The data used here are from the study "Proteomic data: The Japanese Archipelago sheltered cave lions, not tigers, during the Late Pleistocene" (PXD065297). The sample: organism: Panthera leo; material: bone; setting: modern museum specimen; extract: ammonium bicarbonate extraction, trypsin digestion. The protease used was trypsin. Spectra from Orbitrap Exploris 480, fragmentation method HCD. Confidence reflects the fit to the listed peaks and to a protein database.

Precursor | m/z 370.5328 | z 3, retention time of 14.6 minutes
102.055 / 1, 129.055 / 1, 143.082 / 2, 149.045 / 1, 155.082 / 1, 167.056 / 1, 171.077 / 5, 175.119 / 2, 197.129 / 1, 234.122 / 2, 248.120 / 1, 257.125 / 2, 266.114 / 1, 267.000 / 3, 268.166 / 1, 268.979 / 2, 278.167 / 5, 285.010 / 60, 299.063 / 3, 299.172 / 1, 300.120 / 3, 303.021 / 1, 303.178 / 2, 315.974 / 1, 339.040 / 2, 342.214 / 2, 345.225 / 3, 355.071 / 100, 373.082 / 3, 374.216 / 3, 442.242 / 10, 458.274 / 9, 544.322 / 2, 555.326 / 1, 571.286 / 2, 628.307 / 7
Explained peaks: 175.119 y1 +R, 303.178 y3 +GA, 374.216 y4 +A, 544.322 y6 +GL, 248.120 b5++, 171.077 b4-NH3++
Candidates:
1) GDKGHAGLAGAR (80%)
Measured neutral mass: 1108.577 Da